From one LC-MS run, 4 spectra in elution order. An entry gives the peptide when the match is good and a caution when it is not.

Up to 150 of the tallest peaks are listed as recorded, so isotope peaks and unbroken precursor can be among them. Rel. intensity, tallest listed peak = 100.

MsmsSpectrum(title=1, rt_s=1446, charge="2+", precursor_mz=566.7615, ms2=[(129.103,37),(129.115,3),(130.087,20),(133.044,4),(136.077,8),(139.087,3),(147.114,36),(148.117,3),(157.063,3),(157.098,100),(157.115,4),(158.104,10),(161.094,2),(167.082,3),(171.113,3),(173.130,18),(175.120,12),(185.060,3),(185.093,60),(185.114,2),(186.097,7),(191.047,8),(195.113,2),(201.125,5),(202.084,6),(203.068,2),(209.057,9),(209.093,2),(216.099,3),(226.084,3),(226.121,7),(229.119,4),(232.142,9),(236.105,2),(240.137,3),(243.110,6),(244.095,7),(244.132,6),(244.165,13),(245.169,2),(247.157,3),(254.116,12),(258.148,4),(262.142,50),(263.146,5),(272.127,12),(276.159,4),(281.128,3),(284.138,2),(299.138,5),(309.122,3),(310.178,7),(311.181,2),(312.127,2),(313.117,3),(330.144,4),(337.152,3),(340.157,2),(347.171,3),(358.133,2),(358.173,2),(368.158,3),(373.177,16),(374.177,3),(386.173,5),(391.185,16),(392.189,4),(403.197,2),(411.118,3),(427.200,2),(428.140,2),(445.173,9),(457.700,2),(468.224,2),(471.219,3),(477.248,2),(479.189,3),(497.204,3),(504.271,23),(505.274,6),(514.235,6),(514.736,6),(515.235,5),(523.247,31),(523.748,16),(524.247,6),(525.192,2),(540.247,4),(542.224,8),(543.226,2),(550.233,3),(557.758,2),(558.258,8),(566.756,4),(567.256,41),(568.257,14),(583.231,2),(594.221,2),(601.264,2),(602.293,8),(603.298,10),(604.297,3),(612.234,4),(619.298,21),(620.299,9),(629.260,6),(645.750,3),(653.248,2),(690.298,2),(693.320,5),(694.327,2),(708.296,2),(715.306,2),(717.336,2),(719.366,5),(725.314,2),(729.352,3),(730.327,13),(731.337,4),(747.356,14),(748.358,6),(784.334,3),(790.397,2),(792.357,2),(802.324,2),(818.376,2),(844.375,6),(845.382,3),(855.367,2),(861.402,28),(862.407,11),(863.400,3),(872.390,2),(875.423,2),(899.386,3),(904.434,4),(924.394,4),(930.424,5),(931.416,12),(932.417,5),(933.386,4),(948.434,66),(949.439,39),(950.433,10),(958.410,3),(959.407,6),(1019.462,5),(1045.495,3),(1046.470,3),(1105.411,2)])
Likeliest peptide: SPSNQDLEDK
Assignment confidence: secure, 99%
Competing matches: n/a
Modifications: none; Chemical formula: C45H73N13O21
Assignments: y1-18 at 129.103; y1-17 at 130.087; y1 at 147.114; y1 13C at 148.117; a2 at 157.098; a2 13C at 158.104; b2-18 at 167.082; b2 at 185.093; b2 13C at 186.097; internal DL-28 at 201.125; internal SN at 202.084; internal QD-28 at 216.099; internal DL at 229.119; internal NQ at 243.110; internal QD at 244.095; a3 at 244.132; b3-18 at 254.116; y2 at 262.142; y2 13C at 263.146; b3 at 272.127; internal PSN-18 at 281.128; internal PSN at 299.138; internal SNQ at 330.144; a4 at 358.173; b4-18 at 368.158; y3-18 at 373.177; y3-18 13C at 374.177; b4 at 386.173; y3 at 391.185; y3 13C at 392.189; internal PSNQ at 427.200; internal SNQD at 445.173; b5-17 at 497.204; y4 at 504.271; y4 13C at 505.274; b5 at 514.235; y9^2+ at 523.247; y9^2+ 13C at 523.748; y9^2+ 13C2 at 524.247; internal PSNQD at 542.224; internal PSNQD 13C at 543.226; parent-18^2+ at 557.758; a6 at 601.264; b6-17 at 612.234; y5 at 619.298; y5 13C at 620.299; b6 at 629.260; b7-17 at 725.314; y6-18 at 729.352; y6-17 at 730.327; y6 at 747.356; y6 13C at 748.358; y7-17 at 844.375; y7-17 13C at 845.382; y7 at 861.402; y7 13C at 862.407; y8-18 at 930.424; y8-17 at 931.416; y8-17 13C at 932.417; y8 at 948.434; y8 13C at 949.439; y9 at 1045.495

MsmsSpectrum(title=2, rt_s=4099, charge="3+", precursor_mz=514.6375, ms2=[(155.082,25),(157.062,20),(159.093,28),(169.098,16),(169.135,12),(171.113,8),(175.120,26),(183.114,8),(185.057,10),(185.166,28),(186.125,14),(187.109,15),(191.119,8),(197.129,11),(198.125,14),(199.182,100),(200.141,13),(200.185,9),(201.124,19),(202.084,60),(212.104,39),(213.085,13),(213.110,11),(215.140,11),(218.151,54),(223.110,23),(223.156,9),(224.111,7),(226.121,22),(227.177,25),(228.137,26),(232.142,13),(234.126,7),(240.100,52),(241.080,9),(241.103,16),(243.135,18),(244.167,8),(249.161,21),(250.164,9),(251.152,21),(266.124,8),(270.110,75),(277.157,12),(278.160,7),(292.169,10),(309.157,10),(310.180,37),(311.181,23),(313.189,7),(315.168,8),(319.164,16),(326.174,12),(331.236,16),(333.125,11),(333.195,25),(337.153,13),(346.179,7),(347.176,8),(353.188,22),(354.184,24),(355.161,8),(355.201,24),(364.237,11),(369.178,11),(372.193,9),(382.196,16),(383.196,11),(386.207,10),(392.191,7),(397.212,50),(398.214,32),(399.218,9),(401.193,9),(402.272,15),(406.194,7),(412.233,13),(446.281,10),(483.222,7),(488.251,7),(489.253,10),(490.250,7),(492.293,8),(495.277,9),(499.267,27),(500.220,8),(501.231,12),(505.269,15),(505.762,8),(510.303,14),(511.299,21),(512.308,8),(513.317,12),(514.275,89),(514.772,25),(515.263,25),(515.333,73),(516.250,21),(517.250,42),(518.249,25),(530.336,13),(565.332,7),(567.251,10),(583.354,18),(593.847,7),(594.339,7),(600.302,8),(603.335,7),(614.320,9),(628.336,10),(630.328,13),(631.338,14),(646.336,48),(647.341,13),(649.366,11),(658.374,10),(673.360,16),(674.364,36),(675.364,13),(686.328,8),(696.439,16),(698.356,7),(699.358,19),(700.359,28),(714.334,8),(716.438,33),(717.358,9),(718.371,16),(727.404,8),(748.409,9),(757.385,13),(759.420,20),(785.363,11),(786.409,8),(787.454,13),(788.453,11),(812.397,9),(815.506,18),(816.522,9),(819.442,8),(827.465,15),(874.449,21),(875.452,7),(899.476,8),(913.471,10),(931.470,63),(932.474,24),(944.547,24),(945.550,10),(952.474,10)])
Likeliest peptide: LLEGK[+57.0215]EVSVQALAK
Assignment confidence: favoured, 65%
Competing matches: n/a
Assignments: a2 at 199.182; y2-18 at 200.141; a2 13C at 200.185; y2-17 at 201.124; y2 at 218.151; b2 at 227.177; y3 at 331.236; b6-18^2+ at 355.201; y4 at 402.272; y5 at 530.336; y10^2+ at 565.332; y11^2+ at 593.847; y12-18^2+ at 649.366; y12^2+ at 658.374; y7 at 716.438; b6 at 727.404; y8 at 815.506; y9 at 944.547; y9 13C at 945.550

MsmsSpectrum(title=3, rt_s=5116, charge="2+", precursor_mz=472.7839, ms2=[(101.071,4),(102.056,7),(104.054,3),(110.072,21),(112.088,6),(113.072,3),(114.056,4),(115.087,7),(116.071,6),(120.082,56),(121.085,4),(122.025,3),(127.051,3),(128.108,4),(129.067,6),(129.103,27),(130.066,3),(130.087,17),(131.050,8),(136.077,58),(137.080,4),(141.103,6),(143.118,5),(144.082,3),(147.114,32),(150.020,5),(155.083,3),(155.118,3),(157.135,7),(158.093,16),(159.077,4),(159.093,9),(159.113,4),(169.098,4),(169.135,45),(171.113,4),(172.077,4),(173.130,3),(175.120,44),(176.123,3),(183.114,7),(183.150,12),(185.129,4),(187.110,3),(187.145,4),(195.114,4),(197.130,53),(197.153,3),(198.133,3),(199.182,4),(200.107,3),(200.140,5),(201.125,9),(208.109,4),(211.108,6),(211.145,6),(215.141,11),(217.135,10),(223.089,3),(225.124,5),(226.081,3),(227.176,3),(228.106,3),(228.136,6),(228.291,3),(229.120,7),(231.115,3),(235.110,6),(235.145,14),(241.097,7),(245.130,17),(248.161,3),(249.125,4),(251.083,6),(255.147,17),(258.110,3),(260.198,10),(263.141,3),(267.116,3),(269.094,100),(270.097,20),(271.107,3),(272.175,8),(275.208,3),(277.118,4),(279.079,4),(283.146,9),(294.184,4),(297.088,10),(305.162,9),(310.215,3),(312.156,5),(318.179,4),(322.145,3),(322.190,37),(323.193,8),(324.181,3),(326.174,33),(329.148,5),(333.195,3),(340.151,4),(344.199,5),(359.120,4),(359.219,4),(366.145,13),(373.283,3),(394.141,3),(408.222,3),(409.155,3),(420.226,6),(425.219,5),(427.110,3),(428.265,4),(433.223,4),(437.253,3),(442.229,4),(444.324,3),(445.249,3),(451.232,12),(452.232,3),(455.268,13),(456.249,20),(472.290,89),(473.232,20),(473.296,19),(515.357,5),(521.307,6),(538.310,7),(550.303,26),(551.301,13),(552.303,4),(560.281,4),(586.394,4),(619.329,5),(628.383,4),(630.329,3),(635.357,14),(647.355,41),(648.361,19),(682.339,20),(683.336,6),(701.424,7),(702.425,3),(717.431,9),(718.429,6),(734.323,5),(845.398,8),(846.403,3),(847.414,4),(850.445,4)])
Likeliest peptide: ELDAAALLK selected as M+1
Assignment confidence: favoured, 80%
Competing matches: n/a
Assignments: a1 at 102.056; y1-18 at 129.103; y1-17 at 130.087; y1 at 147.114; a2 at 215.141; b2-18 at 225.124; y2 at 260.198; b3-18 at 340.151; y3 at 373.283; y4 at 444.324; y5 at 515.357; y6 at 586.394; y7 at 701.424; y7 13C at 702.425

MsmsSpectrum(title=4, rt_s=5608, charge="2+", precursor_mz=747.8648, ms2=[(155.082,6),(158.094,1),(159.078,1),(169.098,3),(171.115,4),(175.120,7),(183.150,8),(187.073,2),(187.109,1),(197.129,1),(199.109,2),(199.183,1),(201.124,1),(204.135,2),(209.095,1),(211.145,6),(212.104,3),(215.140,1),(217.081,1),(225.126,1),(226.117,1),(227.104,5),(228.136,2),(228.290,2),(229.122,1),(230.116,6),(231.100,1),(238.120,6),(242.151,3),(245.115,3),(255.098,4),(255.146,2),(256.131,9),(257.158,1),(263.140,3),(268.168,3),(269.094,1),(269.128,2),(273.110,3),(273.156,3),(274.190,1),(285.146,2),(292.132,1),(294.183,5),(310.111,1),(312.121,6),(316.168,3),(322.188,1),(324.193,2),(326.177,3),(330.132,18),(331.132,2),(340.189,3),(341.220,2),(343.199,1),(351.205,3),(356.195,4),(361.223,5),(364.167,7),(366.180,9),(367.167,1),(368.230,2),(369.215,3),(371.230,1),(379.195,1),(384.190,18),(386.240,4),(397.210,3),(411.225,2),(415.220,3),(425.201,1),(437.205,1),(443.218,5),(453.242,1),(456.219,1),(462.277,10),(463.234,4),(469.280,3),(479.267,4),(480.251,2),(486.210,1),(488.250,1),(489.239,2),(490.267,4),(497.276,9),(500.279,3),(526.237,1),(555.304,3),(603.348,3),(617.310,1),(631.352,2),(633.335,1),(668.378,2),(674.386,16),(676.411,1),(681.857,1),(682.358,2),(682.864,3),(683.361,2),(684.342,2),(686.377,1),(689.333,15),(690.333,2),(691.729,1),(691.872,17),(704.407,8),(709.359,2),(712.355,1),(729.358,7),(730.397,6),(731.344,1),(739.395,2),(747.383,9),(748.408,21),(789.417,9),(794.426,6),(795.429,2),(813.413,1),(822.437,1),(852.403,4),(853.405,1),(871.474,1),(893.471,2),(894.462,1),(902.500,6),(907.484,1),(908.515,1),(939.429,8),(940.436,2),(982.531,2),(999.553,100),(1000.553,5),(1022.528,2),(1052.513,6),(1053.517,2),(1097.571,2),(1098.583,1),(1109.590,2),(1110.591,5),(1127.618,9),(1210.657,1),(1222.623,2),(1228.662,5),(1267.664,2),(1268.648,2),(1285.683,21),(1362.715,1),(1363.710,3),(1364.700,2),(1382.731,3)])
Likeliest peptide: [+42.0106]-TEGLLSYPEVC[+57.0215]GK
Assignment confidence: probable, 90%
Competing matches: n/a
Modifications: acetylation on the N-terminus and carbamidomethylation on C11; Chemical formula: C65H103N15O23S
Assignments: y2-17 at 187.109; y2 at 204.135; a2 at 245.115; b2-18 at 255.098; b2 at 273.110; b3-18 at 312.121; b3 at 330.132; b3 13C at 331.132; y3 at 364.167; a4 at 415.220; b4-18 at 425.201; b4 at 443.218; y4 at 463.234; y6 at 689.333; y6 13C at 690.333; y7 at 852.403; y7 13C at 853.405; y8 at 939.429; y8 13C at 940.436; y9 at 1052.513; y9 13C at 1053.517; y11 at 1222.623

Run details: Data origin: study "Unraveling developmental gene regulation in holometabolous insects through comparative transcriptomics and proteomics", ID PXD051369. Taxon: Bombyx mori. Conditions of this sample: material: whole animal; time: egg, freshly laid (white); stage: egg. The proteins were cleaved with trypsin. MS instrument: Orbitrap Exploris 480 | fragmentation: HCD.